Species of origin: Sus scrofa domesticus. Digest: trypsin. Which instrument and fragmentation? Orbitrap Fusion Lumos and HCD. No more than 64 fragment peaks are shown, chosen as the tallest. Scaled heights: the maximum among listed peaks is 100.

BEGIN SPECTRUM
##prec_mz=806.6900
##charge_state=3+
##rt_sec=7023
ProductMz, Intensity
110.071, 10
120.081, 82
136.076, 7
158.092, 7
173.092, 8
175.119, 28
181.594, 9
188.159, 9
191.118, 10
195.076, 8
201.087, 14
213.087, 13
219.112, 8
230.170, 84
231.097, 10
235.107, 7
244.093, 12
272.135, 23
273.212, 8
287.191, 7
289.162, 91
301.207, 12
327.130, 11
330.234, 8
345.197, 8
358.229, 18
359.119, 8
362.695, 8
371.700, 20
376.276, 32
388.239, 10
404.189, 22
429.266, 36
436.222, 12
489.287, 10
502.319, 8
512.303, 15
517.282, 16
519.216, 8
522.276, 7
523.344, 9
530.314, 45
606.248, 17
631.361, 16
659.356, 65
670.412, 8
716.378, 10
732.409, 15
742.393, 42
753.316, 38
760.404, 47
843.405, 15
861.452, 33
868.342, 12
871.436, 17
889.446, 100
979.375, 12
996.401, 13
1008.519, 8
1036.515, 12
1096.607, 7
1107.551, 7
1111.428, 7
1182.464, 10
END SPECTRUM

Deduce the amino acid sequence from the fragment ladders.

The precursor m/z of 806.6900 at charge 3+ translates to a neutral mass of 2417.048 Da.

y-ion series, C-terminus onward, starting at 19.018 (water plus a proton):
y1 175.119: +156.101 = R
y2 289.162: +114.043 = N
y3 404.189: +115.027 = D
y4 519.216: +115.027 = D
y5 606.248: +87.032 = S
y6 753.316: +147.068 = F
y7 868.342: +115.026 = D
y8 996.401: +128.059 = Q
y9 1111.428: +115.027 = D
y10 1182.464: +71.036 = A
MH+ minus the last y ion: 1235.59 = unidentified residues

b series from the N-terminal end, starting value H+ (1.007):
b1 287.191: +286.184 = G with the terminal +229.16
b2 358.229: +71.038 = A
b3 429.266: +71.037 = A
b4 530.314: +101.048 = T
b5 659.356: +129.042 = E
b6 760.404: +101.048 = T
b7 889.446: +129.042 = E
b8 1036.515: +147.069 = F
b9 1107.551: +71.036 = A

Given the precursor mass, the b ion at 1107.551 and the y ion at 1182.464 break bonds that are 129.05 apart: E

It matches [TMT6plex]-GAATETEFAEADQDFSDDNR, which is 2417.046 Da by calculation.

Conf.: 0.99
Peak identities:
889.446: b7
289.162: y2
230.170: whole tag
120.081: immonium F
659.356: b5
760.404: b6
530.314: b4
742.393: b6-H2O
753.316: y6
429.266: b3
861.452: a7
175.119: y1
272.135: y2-NH3
404.189: y3
358.229: b2
606.248: y5
871.436: b7-H2O
631.361: a5
732.409: a6
512.303: b4-H2O
201.087: internal AE
996.401: y8
213.087: internal TE-H2O
868.342: y7
244.093: internal DQ
1036.515: b8
979.375: y8-NH3
231.097: internal TE
191.118: internal FA-CO
1182.464: y10
330.234: a2
502.319: a4
173.092: internal AT
519.216: y4
1008.519: a8
359.119: internal DQD
219.112: internal FA
1111.428: y9
158.092: y1-NH3
287.191: b1
1107.551: b9
235.107: internal FS